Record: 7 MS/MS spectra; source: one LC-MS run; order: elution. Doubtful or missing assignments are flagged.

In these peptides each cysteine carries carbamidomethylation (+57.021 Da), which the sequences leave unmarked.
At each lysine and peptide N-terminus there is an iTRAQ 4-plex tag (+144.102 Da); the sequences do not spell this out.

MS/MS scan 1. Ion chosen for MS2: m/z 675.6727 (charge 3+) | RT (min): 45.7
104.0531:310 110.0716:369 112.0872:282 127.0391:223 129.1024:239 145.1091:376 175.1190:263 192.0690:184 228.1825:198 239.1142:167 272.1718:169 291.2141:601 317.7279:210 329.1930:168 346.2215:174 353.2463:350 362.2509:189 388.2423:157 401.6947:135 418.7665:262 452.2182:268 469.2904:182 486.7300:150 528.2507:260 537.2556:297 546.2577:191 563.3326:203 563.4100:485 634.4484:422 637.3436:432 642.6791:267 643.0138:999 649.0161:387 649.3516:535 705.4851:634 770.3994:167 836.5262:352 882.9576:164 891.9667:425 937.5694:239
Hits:
1) SRS[Phospho]ESETSTMAAKK (55%)
2) SRSES[Phospho]ETSTMAAKK (35%)
3) S[Phospho]RSESETSTMAAKK (10%)
Annotated peaks (first sequence): 291.2141 = y1 +K; 563.4100 = y2 +K; 634.4484 = y3 +A; 317.7279 = y3++; 705.4851 = y4 +A; 353.2463 = y4++; 836.5262 = y5 +M; 418.7665 = y5++; 937.5694 = y6 +T; 469.2904 = y6++; 563.3326 = y8++ +TS; 388.2423 = b2 +SR; 770.3994 = y12-H3PO4++; 401.6947 = b6-H3PO4++; 452.2182 = b7-H3PO4++; 546.2577 = b9-H3PO4++; 643.0138 = p-H3PO4+++; 104.0531 = immonium M; 112.0872 = immonium R-NH3; 145.1091 = tag ion

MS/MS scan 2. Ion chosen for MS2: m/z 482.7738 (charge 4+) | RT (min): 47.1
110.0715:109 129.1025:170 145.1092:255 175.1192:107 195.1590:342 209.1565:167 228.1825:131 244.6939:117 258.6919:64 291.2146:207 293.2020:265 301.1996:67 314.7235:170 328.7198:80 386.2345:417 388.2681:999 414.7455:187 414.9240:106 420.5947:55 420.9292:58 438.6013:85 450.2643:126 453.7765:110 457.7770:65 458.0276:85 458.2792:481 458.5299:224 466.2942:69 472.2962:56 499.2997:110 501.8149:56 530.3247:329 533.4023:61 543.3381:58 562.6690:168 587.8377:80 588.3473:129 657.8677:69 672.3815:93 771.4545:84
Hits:
1) KVS[Phospho]ADGAAKAEPK (99%)
Annotated peaks: 291.2146 = y1 +K; 388.2681 = y2 +P; 588.3473 = y4 +AE; 466.2942 = y6++ +AK; 501.8149 = y7++ +A; 530.3247 = y8++ +G; 587.8377 = y9++ +D; 209.1565 = b1++ +K; 258.6919 = b2++ +V; 499.2997 = y3-H2O; 457.7770 = y6-NH3++; 657.8677 = y11-H3PO4++; 293.2020 = b3-H3PO4++; 328.7198 = b4-H3PO4++; 771.4545 = b5-H3PO4; 386.2345 = b5-H3PO4++; 414.7455 = b6-H3PO4++; 450.2643 = b7-H3PO4++; 458.2792 = p-H3PO4++++; 145.1092 = tag ion; 458.5299 = p-H3PO4++++ isotope

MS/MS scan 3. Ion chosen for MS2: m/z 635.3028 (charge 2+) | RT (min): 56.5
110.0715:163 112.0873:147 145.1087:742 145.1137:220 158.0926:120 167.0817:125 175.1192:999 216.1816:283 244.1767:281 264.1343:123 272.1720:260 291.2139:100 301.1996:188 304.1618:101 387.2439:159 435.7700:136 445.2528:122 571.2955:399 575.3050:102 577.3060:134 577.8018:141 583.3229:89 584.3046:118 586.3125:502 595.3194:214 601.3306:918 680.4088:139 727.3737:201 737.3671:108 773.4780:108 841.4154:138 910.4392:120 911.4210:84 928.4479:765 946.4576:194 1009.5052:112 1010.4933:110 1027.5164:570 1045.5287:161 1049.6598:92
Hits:
1) VSNGS[Phospho]PSLER (99%)
Annotated peaks: 175.1192 = y1 +R; 304.1618 = y2 +E; 601.3306 = y5 +PSL; 244.1767 = b1 +V; 445.2528 = b3 +SN; 158.0926 = y1-NH3; 583.3229 = y5-H2O; 584.3046 = y5-NH3; 727.3737 = y7-H3PO4; 841.4154 = y8-H3PO4; 928.4479 = y9-H3PO4; 571.2955 = b5-H3PO4; 216.1816 = a1; 586.3125 = p-H3PO4++; 112.0873 = immonium R-NH3; 145.1087 = tag ion

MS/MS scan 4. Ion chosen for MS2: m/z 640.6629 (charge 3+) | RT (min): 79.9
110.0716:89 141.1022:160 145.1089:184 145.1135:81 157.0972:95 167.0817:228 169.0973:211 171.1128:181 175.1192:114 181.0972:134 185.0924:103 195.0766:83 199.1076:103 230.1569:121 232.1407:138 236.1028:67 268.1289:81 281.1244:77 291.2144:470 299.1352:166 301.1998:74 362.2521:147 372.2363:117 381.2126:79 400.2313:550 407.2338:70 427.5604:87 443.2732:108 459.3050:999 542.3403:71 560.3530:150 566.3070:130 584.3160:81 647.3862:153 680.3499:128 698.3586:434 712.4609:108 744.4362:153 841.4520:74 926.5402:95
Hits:
1) SPAPSNPTLS[Phospho]PSTPAK (98%)
Annotated peaks: 291.2144 = y1 +K; 362.2521 = y2 +A; 459.3050 = y3 +P; 230.1569 = y3++; 560.3530 = y4 +T; 647.3862 = y5 +S; 744.4362 = y6 +P; 232.1407 = b1 +S; 400.2313 = b3 +PA; 584.3160 = b5 +PS; 698.3586 = b6 +N; 542.3403 = y4-H2O; 407.2338 = y7-H3PO4++; 926.5402 = y8-H3PO4; 566.3070 = b5-H2O; 680.3499 = b6-H2O; 301.1998 = a2; 372.2363 = a3; 141.1022 = internal PA-CO; 157.0972 = internal PS-CO; 167.0817 = internal PS-H2O; 169.0973 = internal PA; 171.1128 = internal PT-CO; 181.0972 = internal PT-H2O; 185.0924 = internal PS; 199.1076 = internal PT; 281.1244 = internal PSN-H2O; 299.1352 = internal PSN; 145.1089 = tag ion

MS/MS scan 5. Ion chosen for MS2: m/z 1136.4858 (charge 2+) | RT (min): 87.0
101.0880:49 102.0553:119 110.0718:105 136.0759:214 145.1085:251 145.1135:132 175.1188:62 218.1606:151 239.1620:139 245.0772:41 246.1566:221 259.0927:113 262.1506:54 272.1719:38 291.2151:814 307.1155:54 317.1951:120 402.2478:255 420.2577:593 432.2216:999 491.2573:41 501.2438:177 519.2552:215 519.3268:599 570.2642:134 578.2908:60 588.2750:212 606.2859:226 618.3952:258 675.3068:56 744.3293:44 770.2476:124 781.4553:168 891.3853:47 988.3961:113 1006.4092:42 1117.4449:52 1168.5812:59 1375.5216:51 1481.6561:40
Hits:
1) TADSSS[Phospho]SEDEEEYVVEK (50%)
2) TADSSSS[Phospho]EDEEEYVVEK (45%)
Annotated peaks (first sequence): 291.2151 = y1 +K; 420.2577 = y2 +E; 519.3268 = y3 +V; 618.3952 = y4 +V; 781.4553 = y5 +Y; 1168.5812 = y8 +EEE; 246.1566 = b1 +T; 317.1951 = b2 +A; 432.2216 = b3 +D; 519.2552 = b4 +S; 606.2859 = b5 +S; 402.2478 = y2-H2O; 501.2438 = b4-H2O; 588.2750 = b5-H2O; 675.3068 = b6-H3PO4; 891.3853 = b8-H3PO4; 1006.4092 = b9-H3PO4; 218.1606 = a1; 491.2573 = a4; 578.2908 = a5; 245.0772 = internal ED; 259.0927 = internal EE; 102.0553 = immonium E; 136.0759 = immonium Y; 145.1085 = tag ion

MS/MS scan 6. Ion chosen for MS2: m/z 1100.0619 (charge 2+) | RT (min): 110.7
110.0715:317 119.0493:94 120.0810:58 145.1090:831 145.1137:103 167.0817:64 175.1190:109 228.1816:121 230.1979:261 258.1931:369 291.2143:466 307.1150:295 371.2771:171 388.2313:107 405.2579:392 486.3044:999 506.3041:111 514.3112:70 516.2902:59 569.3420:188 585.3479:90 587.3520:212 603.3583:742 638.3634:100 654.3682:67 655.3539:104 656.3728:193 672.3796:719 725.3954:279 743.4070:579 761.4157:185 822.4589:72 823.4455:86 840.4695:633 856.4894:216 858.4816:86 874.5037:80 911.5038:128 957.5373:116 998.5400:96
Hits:
1) ILDTSSLTQSAPAS[Phospho]PTNK (99%)
Annotated peaks: 291.2143 = y1 +K; 405.2579 = y2 +N; 506.3041 = y3 +T; 603.3583 = y4 +P; 258.1931 = b1 +I; 371.2771 = b2 +L; 486.3044 = b3 +D; 587.3520 = b4 +T; 761.4157 = b6 +SS; 874.5037 = b7 +L; 388.2313 = y2-NH3; 585.3479 = y4-H2O; 672.3796 = y5-H3PO4; 840.4695 = y7-H3PO4; 911.5038 = y8-H3PO4; 998.5400 = y9-H3PO4; 569.3420 = b4-H2O; 656.3728 = b5-H2O; 743.4070 = b6-H2O; 856.4894 = b7-H2O; 957.5373 = b8-H2O; 230.1979 = a1; 145.1090 = tag ion

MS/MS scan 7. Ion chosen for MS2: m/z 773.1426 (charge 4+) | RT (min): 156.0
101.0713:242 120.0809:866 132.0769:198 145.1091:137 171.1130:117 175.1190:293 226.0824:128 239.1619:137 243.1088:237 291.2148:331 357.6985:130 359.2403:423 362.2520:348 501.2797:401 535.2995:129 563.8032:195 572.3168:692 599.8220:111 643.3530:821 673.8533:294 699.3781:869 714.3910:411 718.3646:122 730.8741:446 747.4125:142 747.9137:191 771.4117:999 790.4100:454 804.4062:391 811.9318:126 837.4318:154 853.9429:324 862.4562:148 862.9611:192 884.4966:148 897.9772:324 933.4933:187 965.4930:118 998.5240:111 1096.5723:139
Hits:
1) LNEAAAGLNQAATELVQASRGT[Phospho]PQDLAR (65%)
2) LNEAAAGLNQAATELVQAS[Phospho]RGTPQDLAR (30%)
Annotated peaks (first sequence): 175.1190 = y1 +R; 359.2403 = y3 +LA; 699.3781 = y6 +PQD; 501.2797 = b3 +LNE; 572.3168 = b4 +A; 643.3530 = b5 +A; 714.3910 = b6 +A; 771.4117 = b7 +G; 884.4966 = b8 +L; 747.4125 = y14-H3PO4++; 811.9318 = y15-H3PO4++; 862.4562 = y16-H3PO4++; 897.9772 = y17-H3PO4++; 933.4933 = y18-H3PO4++; 1096.5723 = b21-H2O++; 171.1130 = internal GL; 243.1088 = internal NQ; 101.0713 = immonium Q; 145.1091 = tag ion; 747.9137 = y14-H3PO4++ isotope; 862.9611 = y16-H3PO4++ isotope

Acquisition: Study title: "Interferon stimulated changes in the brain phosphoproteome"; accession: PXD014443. The sample was obtained from Mus musculus. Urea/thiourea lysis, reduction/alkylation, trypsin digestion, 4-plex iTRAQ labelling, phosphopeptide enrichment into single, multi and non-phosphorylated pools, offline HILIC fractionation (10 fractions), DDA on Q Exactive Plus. Experimental condition: material: primary astrocytes; extract: singly phosphorylated peptides; fraction: 2. The proteins underwent trypsin digestion.